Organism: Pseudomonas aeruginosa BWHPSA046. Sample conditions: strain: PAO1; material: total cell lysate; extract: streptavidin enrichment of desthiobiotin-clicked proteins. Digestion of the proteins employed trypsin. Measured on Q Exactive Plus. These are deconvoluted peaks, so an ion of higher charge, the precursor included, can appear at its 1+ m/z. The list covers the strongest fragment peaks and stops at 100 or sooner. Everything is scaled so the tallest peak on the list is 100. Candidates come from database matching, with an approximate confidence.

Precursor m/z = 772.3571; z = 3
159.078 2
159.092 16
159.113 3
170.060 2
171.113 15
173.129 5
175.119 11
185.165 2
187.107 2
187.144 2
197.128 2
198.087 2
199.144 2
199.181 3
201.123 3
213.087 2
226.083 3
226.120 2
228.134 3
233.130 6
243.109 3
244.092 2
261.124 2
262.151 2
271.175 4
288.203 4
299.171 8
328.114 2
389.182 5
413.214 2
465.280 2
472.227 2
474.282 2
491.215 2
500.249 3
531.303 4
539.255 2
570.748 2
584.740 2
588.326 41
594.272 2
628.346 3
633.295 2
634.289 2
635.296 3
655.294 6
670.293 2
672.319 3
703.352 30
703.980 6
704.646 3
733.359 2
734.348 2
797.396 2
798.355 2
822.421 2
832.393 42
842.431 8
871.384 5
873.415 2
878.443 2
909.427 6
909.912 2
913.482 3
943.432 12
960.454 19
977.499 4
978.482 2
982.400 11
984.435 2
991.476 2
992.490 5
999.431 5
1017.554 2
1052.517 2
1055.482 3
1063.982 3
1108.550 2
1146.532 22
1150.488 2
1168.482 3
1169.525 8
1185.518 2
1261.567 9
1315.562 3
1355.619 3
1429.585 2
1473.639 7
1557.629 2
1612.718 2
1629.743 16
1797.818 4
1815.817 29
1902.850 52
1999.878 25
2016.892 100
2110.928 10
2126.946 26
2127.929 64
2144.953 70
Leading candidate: AVQNSWRPDDWQEDGGWLR (99%)
Formula: C102H143N31O32
Precursor error: -0.9 ppm
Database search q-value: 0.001
Organism: Pseudomonas aeruginosa
Fragment assignments: 159.092 [immonium W], 171.113 [b2], 175.119 [y1], 213.087 [int. PD], 228.134 [int. VQ], 243.109 [int. QN], 271.175 [a3], 288.203 [y2], 299.171 [b3], 328.114 [int. PDD], 413.214 [b4], 474.282 [y3], 500.249 [b5], 531.303 [y4], 588.326 [y5], 703.352 [y6], 832.393 [y7], 842.431 [b7], 943.432 [y8-NH3], 960.454 [y8], 1063.982 [y17-H2O^2+], 1146.532 [y9], 1169.525 [b10], 1261.567 [y10], 1355.619 [b11], 1473.639 [y12], 1612.718 [b13], 1629.743 [y13], 1797.818 [y14-H2O], 1815.817 [y14], 1902.850 [y15], 1999.878 [y16-NH3], 2016.892 [y16], 2126.946 [y17-H2O], 2127.929 [y17-NH3], 2144.953 [y17]